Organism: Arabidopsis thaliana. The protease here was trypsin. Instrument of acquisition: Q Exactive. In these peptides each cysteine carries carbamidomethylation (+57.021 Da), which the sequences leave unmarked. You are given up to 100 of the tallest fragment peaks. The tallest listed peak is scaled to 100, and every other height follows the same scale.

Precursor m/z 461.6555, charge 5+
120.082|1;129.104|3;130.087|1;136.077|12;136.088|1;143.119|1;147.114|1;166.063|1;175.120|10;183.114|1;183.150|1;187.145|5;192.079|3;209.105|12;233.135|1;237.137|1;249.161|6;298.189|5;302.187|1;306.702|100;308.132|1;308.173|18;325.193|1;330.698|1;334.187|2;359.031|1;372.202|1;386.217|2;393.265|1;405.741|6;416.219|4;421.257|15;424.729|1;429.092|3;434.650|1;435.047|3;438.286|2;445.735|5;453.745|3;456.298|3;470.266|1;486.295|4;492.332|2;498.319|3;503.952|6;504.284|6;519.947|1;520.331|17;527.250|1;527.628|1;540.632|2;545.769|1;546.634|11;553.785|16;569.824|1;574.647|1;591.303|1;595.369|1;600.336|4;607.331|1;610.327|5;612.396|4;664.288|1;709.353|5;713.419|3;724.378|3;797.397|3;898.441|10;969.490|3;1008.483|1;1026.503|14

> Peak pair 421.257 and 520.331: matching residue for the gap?
The spacing of 99.074 matches valine (V), whose residue mass is 99.068.

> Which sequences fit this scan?
AHVIVM(ox)GATNRPNSIDPALRR
Posterior probability: 99%

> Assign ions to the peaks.
* 175.120 = y_1
* 209.105 = b_2
* 237.137 = internal HV
* 298.189 = y_5-NH3++
* 306.702 = y_5++
* 308.173 = b_3
* 334.187 = b_6++
* 372.202 = internal TNR
* 393.265 = a_4
* 421.257 = b_4
* 438.286 = internal PALR
* 470.266 = y_12+++
* 492.332 = a_5
* 498.319 = y_4-NH3
* 503.952 = y_13+++
* 504.284 = y_13+++ M+1
* 520.331 = b_5
* 527.250 = internal PNSID
* 527.628 = y_14+++
* 546.634 = y_15+++
* 569.824 = y_10++
* 595.369 = y_5-NH3
* 612.396 = y_5
* 724.378 = b_7